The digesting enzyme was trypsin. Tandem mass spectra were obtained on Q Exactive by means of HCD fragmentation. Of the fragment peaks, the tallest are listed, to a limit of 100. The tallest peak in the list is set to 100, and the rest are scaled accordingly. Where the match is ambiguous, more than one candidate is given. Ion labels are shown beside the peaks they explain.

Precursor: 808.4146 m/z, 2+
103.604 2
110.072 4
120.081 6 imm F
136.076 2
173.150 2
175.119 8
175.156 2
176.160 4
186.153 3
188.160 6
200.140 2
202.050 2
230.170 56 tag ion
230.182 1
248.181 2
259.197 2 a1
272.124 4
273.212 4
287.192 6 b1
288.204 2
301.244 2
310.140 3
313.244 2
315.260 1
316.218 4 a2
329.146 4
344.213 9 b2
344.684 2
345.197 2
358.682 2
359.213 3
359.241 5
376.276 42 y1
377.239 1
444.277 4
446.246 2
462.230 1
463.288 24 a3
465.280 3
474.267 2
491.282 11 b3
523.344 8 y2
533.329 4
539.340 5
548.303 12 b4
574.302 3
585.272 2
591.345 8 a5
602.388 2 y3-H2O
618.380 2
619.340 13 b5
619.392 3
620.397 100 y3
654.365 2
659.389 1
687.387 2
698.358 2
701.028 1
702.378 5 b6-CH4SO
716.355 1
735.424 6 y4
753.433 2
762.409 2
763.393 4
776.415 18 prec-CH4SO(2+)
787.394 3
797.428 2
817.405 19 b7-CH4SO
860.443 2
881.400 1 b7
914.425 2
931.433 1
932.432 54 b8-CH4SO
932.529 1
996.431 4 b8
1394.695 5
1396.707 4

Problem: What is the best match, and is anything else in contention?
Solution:
#1 [TMT6plex]-GGFGAM[Oxidation]DDPFK[TMT6plex] (confident, 99%)